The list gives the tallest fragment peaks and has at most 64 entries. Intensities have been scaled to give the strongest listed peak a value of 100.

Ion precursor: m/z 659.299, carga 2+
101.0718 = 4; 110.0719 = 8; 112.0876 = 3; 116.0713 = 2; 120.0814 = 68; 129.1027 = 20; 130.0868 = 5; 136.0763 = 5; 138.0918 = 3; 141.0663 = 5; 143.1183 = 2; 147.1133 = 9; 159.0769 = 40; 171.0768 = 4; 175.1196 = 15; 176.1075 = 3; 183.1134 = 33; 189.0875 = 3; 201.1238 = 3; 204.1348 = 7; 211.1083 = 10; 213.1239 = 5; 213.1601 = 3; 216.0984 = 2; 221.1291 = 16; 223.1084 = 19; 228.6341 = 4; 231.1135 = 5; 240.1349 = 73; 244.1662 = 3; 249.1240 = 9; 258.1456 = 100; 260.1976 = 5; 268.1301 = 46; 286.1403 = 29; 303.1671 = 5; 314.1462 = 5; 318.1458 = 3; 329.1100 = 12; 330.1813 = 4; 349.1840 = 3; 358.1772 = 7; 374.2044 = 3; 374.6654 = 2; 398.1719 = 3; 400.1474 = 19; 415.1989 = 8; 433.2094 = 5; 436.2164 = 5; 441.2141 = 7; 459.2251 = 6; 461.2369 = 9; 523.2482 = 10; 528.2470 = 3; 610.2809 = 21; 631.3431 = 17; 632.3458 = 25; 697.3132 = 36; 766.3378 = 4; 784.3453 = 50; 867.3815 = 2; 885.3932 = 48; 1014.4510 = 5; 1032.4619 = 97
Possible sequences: {"E(cam)VFTSSSSSSSR": 0.65, "other": 0.35}
Matched peaks:
  112.09 immonium R-NH3
  120.08 immonium F
  159.08 a1
  171.08 internal TS-H2O
  175.12 y1
  189.09 internal TS
  221.13 internal FT-CO
  231.11 internal FT-H2O
  249.12 internal FT
  258.15 a2
  268.13 b2-H2O
  286.14 b2
  349.18 y3
  415.20 b3-H2O
  433.21 b3
  436.22 y4
  523.25 y5
  610.28 y6
  697.31 y7
  766.34 y8-H2O
  784.35 y8
  867.38 y9-H2O
  885.39 y9
  1014.45 y10-H2O
  1032.46 y10

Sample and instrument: The sample was obtained from Mus musculus. The proteins had been digested by trypsin. Instrument | Q Exactive HF. These are deconvoluted peaks, so an ion of higher charge, the precursor included, can appear at its 1+ m/z.